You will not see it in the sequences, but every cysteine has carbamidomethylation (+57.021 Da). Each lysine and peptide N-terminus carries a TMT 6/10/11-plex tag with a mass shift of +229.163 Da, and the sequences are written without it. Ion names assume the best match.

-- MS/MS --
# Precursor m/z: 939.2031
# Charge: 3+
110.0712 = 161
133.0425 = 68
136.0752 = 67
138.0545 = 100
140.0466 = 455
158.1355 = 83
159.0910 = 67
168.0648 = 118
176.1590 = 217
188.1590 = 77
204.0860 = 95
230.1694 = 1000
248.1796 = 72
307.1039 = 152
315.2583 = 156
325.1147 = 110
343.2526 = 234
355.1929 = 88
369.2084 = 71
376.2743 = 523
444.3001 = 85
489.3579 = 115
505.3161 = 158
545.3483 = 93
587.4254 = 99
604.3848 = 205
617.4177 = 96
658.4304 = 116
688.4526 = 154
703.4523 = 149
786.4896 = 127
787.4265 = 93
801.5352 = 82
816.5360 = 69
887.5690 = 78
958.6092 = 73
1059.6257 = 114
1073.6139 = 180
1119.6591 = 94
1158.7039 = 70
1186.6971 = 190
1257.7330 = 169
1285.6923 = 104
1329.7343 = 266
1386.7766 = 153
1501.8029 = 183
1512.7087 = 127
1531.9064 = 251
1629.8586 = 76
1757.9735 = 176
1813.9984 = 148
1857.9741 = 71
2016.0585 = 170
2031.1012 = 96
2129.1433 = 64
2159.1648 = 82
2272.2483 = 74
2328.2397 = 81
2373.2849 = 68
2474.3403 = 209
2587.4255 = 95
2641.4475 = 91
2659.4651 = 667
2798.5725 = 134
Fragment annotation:
- 376.27: y1
- 505.32: y2
- 604.38: y3
- 703.45: y4
- 816.54: y5
- 887.57: y6
- 958.61: y7
- 587.43: b1
- 1073.61: b5
- 1186.70: b6
- 1257.73: b7
- 1386.78: b8
- 1501.80: b9
- 1629.86: b11
- 1857.97: b13
- 1158.70: a6
- 133.04: immonium C(cam)
- 230.17: intact tag
Match: KPCQTIAEN[+0.9840]AGVEAALVVEK
Confidence: 0.95
Could also be: none close
Mass error: +3.7 ppm
Source protein: Heat shock protein 60 (NEMVEDRAFT_v1g178049, A7RHS7)
Protein positions: 484-503
Observed mass: 2814.587 Da
Order not shown by the fragments: P2-T5, A10-G11, V12-E13

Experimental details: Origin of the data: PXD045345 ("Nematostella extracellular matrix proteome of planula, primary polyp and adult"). The sample derives from Nematostella vectensis. Sample details: material: decellularized mesoglea (extracellular matrix). Digestion was done with trypsin. Source instrument: Q Exactive.